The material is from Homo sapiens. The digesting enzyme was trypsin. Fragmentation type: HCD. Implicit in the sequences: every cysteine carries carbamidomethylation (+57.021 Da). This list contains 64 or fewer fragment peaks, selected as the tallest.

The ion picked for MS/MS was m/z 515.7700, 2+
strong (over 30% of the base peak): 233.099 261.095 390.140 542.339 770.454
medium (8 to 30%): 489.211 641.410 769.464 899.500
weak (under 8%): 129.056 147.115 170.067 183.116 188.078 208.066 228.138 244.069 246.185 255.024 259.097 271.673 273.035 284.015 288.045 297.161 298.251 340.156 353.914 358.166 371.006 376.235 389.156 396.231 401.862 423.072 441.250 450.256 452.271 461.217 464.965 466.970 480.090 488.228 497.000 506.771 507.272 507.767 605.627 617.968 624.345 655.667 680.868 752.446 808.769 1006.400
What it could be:
* MEQ(deam)VPAQVK | 99%
Molecular formula: C44H75N11O15S
Precursor mass error: +8.7 ppm
Backbone bonds with an ion: 6 of 8
From protein: Threonylcarbamoyladenosine tRNA methylthiotransferase (CDKAL1, Q5VV42)
Location: 405-413
Organism: Homo sapiens
Interpreted peaks:
542.34 y5
261.10 b2
770.45 y7
390.14 b3
233.10 a2
641.41 y6
899.50 y8
489.21 b4
461.22 a4
271.67 y5++
297.16 int. PAQ
396.23 int. VPAQ
358.17 int. EQ(deam)V
246.19 y2
506.77 prec-H2O++
450.26 y8++
259.10 int. EQ(deam)
441.25 y8-H2O++
147.12 y1
228.14 int. QV
340.16 int. EQ(deam)V-H2O